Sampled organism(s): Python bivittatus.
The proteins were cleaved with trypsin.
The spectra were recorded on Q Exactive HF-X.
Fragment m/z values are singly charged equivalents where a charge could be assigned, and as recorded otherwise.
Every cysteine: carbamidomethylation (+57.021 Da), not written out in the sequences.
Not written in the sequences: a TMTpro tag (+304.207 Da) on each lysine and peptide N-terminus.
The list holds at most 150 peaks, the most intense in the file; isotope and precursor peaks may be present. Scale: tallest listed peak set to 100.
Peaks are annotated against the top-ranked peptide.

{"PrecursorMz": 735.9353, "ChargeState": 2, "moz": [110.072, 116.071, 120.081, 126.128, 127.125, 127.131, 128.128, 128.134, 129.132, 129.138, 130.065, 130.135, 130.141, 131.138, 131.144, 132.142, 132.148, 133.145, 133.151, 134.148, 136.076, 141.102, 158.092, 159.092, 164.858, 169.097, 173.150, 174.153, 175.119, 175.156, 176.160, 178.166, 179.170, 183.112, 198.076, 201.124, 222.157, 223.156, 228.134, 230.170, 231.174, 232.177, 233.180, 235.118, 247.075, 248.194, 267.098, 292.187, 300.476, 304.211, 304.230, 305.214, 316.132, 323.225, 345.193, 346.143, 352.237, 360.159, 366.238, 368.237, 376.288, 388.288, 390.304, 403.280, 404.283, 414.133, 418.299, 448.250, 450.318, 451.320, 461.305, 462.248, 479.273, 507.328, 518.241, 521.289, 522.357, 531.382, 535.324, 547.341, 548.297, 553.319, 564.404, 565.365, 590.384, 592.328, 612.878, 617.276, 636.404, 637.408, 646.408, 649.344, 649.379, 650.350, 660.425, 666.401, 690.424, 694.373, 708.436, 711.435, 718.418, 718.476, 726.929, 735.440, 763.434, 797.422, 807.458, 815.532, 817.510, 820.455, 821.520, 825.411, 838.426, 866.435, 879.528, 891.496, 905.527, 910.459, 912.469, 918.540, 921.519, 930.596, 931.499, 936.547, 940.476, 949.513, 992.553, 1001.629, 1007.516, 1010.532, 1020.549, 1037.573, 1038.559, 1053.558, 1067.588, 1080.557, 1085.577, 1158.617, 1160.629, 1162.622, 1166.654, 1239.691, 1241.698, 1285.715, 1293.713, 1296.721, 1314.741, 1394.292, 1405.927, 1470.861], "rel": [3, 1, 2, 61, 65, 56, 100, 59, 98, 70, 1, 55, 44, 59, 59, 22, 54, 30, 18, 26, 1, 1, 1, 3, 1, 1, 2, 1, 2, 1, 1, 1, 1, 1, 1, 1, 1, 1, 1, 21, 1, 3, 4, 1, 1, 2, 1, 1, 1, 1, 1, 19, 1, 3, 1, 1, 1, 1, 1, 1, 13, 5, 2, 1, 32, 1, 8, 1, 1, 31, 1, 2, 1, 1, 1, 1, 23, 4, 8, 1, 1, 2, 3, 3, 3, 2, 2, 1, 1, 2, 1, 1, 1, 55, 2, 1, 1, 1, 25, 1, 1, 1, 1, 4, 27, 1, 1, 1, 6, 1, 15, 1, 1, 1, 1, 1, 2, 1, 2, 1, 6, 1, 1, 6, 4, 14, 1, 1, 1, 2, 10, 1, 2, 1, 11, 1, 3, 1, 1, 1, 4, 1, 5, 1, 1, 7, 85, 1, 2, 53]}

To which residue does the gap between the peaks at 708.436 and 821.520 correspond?
The match is leucine or isoleucine (L/I): gap 113.084, residue mass 113.084.

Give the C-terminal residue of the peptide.
Lysine (K).

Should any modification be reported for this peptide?
No, none to report.

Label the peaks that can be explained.
tag reporter = 126.128 | tag reporter = 127.125 | tag reporter = 127.131 | tag reporter = 128.128 | tag reporter = 128.134 | tag reporter = 129.132 | tag reporter = 129.138 | tag reporter = 130.135 | tag reporter = 130.141 | tag reporter = 131.138 | tag reporter = 131.144 | tag reporter = 132.142 | tag reporter = 132.148 | tag reporter = 133.145 | tag reporter = 133.151 | tag reporter = 134.148 | immonium W = 159.092 | int. MD = 247.075 | whole tag = 305.214 | int. MDI = 360.159 | a1 = 376.288 | b1 = 404.283 | y1 = 451.320 | a2 = 507.328 | y2 = 522.357 | b2 = 535.324 | b3 = 650.350 | y3-H2O = 690.424 | y3 = 708.436 | parent-H2O²⁺ = 726.929 | a4 = 735.440 | b4 = 763.434 | y4 = 821.520 | y5-H2O = 918.540 | a5 = 921.519 | b5-H2O = 931.499 | y5 = 936.547 | b5 = 949.513 | a6 = 992.553 | b6 = 1020.549 | y6 = 1067.588 | parent = 1470.861

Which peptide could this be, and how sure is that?
VMDIWAK - 99%

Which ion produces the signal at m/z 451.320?
Identity of m/z 451.320: y1 - the last residue (K), charge 1+.

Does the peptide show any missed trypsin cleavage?
None.

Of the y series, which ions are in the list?
y1, y2, y3, y4, y5 and y6.

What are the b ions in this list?
b1, b2, b3, b4, b5 and b6.